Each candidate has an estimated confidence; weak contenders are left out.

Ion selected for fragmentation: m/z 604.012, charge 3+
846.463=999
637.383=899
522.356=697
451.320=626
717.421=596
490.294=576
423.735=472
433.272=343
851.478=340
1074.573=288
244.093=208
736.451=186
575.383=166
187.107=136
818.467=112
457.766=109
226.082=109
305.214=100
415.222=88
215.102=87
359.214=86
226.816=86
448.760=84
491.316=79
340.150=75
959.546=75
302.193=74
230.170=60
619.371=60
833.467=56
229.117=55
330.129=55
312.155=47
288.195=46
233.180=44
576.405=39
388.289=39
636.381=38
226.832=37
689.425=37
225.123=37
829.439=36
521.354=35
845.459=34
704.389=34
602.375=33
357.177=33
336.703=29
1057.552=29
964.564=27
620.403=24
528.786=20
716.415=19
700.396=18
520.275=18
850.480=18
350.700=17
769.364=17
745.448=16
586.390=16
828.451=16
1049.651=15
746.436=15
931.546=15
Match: (tmtpro)-QGLNEIDVDAK(tmtpro)
Assignment confidence: 0.99
Elemental formula: C66[13C]14H134N16[15N]4O26
Calculated monoisotopic mass: 1809.0129 Da
Backbone bonds with an ion: 9 of 10
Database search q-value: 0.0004
Neutral mass: 1809.014 Da
Assignments:
846.46  b5
637.38  y3
522.36  y2
451.32  y1
717.42  b4
490.29  b2
433.27  b1
851.48  y5
1074.57  b7
244.09  internal NE
736.45  y4
575.38  a3
187.11  internal DV-28
818.47  a5
226.08  internal NE-18
305.21  whole tag
215.10  internal DV
959.55  b6
619.37  y3-18
833.47  y5-18
229.12  internal ID
330.13  internal DVD
689.43  a4
829.44  b5-17
357.18  internal LNE
1057.55  b7-17
964.56  y6
700.40  b4-17
828.45  b5-18
931.55  a6

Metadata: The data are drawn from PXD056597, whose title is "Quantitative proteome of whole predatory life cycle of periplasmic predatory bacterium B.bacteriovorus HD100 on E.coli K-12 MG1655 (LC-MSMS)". This sample is of Bdellovibrio bacteriovorus HD100 origin. Sample conditions: strain: HD100 and K-12 MG1655; material: cell pellet; genotype: wild type; medium: Ca/HEPES buffer. Proteins were digested with trypsin. The data come from Orbitrap Fusion Lumos.